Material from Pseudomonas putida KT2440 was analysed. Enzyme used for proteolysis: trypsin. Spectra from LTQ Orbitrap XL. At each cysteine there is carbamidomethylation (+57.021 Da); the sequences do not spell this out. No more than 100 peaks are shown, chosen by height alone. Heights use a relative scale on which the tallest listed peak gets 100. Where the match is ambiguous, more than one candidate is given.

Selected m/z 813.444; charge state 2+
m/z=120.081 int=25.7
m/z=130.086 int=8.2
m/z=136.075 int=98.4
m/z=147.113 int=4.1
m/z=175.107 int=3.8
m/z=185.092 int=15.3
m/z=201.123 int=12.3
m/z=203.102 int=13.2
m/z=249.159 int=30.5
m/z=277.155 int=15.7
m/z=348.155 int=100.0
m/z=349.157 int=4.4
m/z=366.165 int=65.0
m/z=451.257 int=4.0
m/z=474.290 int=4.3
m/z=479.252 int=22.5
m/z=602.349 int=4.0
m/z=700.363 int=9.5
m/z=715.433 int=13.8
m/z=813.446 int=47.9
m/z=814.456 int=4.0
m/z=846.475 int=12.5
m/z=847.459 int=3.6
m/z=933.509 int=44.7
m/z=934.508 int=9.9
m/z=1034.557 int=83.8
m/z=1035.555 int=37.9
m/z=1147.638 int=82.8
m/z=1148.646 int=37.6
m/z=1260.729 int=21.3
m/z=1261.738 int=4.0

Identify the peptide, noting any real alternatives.
1. TTYILTSMLQDVIK - 99%

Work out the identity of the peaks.
mz,ion
130.09,y1-NH3
136.08,imm(Y)
147.11,y1
175.11,a2
185.09,b2-H2O
203.10,b2
249.16,int YI-CO
277.16,int YI
348.16,b3-H2O
349.16,b3-H2O iso1
366.17,b3
451.26,a4
474.29,y4
479.25,b4
602.35,y5
715.43,y6
813.45,precursor(2+)
846.48,y7
933.51,y8
934.51,y8 iso1
1034.56,y9
1035.56,y9 iso1
1147.64,y10
1148.65,y10 iso1
1260.73,y11
1261.74,y11 iso1

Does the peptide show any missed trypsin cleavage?
Missed cleavages: none.

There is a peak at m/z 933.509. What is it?
m/z 933.509 is assigned as y8, that is, the last 8 residues (SMLQDVIK), charge 1+.

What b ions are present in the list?
b2, b3 and b4.

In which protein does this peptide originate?
Penicillin-binding protein 1A (mrcA, Q88CU6), residues 659 to 672.